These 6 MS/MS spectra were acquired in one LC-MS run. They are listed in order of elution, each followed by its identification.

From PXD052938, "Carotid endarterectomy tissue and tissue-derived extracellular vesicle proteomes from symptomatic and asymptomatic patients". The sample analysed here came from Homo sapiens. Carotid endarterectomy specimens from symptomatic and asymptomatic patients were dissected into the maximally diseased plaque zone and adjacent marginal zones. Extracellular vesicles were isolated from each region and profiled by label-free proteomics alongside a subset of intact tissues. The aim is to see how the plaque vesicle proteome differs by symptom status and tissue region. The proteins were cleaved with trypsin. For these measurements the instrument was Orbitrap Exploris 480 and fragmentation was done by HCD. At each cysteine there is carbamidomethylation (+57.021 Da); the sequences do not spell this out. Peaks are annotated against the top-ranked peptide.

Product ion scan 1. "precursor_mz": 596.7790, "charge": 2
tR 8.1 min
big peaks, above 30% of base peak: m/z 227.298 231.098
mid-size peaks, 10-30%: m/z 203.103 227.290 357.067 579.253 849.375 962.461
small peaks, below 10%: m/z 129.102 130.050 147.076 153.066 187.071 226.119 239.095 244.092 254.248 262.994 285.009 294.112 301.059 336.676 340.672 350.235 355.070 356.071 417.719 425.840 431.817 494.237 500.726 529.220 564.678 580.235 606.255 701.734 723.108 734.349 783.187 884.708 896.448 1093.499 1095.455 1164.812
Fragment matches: 147.08 = y1 +Q | 294.11 = y2 +M(ox) | 606.26 = y5 +PSQ | 734.35 = y6 +K | 849.38 = y7 +D | 962.46 = y8 +I | 231.10 = b2 +TE | 130.05 = y1-NH3 | 203.10 = a2
Best match: TEIDKPSQM(ox)Q
Reliability: firm
Could also be: none
PTMs: oxidation on M9; Monoisotopic mass: 1191.5442 Da; Backbone bonds with an ion: 6 of 9

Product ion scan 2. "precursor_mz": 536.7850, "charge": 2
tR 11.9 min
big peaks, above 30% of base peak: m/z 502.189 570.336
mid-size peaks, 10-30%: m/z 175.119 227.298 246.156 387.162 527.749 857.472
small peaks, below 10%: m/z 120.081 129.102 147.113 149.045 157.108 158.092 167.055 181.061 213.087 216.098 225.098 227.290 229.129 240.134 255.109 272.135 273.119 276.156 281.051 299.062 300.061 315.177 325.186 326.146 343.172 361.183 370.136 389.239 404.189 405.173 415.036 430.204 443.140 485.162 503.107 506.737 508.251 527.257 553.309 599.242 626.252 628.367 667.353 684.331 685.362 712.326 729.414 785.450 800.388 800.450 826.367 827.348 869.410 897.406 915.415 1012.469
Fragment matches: 147.11 = y1 +K | 276.16 = y2 +E | 389.24 = y3 +I | 628.37 = y6 +PAA | 729.41 = y7 +T | 800.45 = y8 +A | 857.47 = y9 +G | 216.10 = b2 +SQ | 273.12 = b3 +G | 684.33 = b8 | 129.10 = y1-H2O | 255.11 = b3-H2O | 326.15 = b4-H2O
Best match: SQGATPAAIEK
Reliability: good
Could also be: none
PTMs: none; Monoisotopic mass: 1071.5560 Da; Backbone bonds with an ion: 7 of 10

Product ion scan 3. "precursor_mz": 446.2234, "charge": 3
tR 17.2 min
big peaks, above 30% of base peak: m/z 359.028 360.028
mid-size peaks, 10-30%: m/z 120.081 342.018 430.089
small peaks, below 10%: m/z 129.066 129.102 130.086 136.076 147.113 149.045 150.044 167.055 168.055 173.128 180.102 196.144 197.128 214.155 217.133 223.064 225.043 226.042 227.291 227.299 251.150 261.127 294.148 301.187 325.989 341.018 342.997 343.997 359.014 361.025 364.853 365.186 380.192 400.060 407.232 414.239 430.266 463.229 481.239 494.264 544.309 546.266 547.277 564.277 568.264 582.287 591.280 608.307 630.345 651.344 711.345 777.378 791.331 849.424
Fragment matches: 147.11 = y1 +K | 294.15 = y2 +M(ox) | 407.23 = y3 +I | 494.26 = y4 +S | 608.31 = y5 +N | 251.15 = b2 +IH | 380.19 = b3 +E | 481.24 = b4 +T | 582.29 = b5 +T | 365.19 = b6^2+ +F | 129.10 = y1-H2O | 130.09 = y1-NH3 | 430.27 = y4-CH4SO | 544.31 = y5-CH4SO | 591.28 = y5-NH3 | 463.23 = b4-H2O | 564.28 = b5-H2O | 711.35 = b6-H2O | 120.08 = F immonium
Best match: IHETTFNSIM(ox)K
Reliability: good
Could also be: none
PTMs: oxidation on M10; Monoisotopic mass: 1335.6493 Da; Backbone bonds with an ion: 9 of 10

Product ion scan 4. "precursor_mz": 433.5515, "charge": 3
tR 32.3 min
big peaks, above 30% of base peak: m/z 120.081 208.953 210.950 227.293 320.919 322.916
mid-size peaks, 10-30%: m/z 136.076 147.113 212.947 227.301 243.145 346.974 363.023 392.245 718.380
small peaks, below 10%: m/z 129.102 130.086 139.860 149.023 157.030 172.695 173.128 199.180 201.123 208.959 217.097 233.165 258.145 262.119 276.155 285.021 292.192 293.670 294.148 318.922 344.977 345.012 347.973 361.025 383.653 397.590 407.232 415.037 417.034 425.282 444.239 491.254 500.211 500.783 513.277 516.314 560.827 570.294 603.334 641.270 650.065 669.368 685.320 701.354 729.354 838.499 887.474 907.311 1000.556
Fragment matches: 147.11 = y1 +K | 294.15 = y2 +M(ox) | 407.23 = y3 +L | 570.29 = y4 +Y | 685.32 = y5 +D | 513.28 = b5 | 729.35 = b7 +TD | 129.10 = y1-H2O | 130.09 = y1-NH3 | 701.35 = a7 | 136.08 = Y immonium
Best match: AGRDLTDYLM(ox)K
Reliability: good
Could also be: none
PTMs: oxidation on M10; Monoisotopic mass: 1297.6336 Da; Backbone bonds with an ion: 6 of 10

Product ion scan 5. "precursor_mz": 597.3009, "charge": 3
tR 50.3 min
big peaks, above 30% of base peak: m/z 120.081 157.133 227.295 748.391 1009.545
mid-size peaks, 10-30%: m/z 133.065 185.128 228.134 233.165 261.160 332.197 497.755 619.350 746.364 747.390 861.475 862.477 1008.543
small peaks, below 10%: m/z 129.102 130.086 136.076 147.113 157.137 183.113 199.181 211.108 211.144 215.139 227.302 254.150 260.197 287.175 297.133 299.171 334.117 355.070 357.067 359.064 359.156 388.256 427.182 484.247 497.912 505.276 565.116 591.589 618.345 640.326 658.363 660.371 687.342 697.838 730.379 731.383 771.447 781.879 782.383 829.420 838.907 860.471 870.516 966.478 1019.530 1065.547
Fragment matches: 147.11 = y1 +K | 260.20 = y2 +L | 829.42 = y7 | 966.48 = y8 +H | 1065.55 = y9 +V | 640.33 = y11^2+ +VD | 697.84 = y12^2+ +D | 746.36 = y13^2+ +P | 497.91 = y13^3+ | 781.88 = y14^2+ +A | 838.91 = y15^2+ +N | 228.13 = b2 +LN | 299.17 = b3 +A | 129.10 = y1-H2O | 130.09 = y1-NH3 | 211.11 = b2-NH3 | 782.38 = y14^2+ 13C
Best match: LNAPDVDVHGPDWNLK
Reliability: good
Could also be: none
PTMs: none; Monoisotopic mass: 1788.8795 Da; Backbone bonds with an ion: 10 of 15

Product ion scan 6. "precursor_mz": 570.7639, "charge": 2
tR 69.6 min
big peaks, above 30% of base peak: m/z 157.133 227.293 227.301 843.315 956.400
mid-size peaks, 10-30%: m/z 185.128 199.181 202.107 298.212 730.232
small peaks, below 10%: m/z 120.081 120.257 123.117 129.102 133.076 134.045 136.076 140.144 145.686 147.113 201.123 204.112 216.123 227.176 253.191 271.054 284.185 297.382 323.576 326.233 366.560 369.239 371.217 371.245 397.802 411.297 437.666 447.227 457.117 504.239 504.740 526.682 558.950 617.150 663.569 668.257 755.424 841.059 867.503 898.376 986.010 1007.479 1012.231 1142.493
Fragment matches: 134.05 = y1 +D | 271.05 = y2 +D(na) | 457.12 = y4 +GE | 617.15 = y5 +C | 730.23 = y6 +L | 843.32 = y7 +L | 956.40 = y8 +L | 185.13 = b2 +AL | 298.21 = b3 +L | 411.30 = b4 +L | 1007.48 = b9 | 157.13 = a2 | 199.18 = internal-LL-CO | 227.18 = internal-LL
Best match: ALLLLCGEDD, carrying a sodium ion in place of a proton (+21.982 Da) at an undetermined site
Reliability: good
Could also be: none